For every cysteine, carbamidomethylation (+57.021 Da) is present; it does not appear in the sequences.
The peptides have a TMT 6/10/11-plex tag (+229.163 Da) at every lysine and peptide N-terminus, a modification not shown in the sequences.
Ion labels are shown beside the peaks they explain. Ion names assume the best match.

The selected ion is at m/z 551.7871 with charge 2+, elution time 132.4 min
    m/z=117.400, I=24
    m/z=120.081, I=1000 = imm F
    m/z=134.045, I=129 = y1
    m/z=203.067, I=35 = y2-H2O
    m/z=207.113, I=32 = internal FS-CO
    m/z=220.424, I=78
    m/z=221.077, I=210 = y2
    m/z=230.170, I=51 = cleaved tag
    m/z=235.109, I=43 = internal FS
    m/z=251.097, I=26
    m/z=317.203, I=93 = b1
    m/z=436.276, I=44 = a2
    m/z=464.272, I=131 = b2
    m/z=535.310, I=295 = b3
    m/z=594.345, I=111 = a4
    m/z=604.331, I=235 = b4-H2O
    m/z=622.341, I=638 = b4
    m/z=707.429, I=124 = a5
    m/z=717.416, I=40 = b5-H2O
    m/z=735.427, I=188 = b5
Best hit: SFASLFSD (99%)
PTMs: only the fixed ones; Chemical formula: C48[13C]4H76N9[15N]O16; Monoisotopic mass: 1101.5545 Da; Matched intensity: 96%; Cleavages seen: 7 of 7; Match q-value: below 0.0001; Stretches of unproven order: none

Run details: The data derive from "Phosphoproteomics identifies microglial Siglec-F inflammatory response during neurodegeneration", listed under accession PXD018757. This sample is of Mus musculus origin. Sample details: method: TMT labelled, phosphopeptide enrichment, LC-MS/MS. Proteolysis: trypsin. Fragmentation technique: HCD.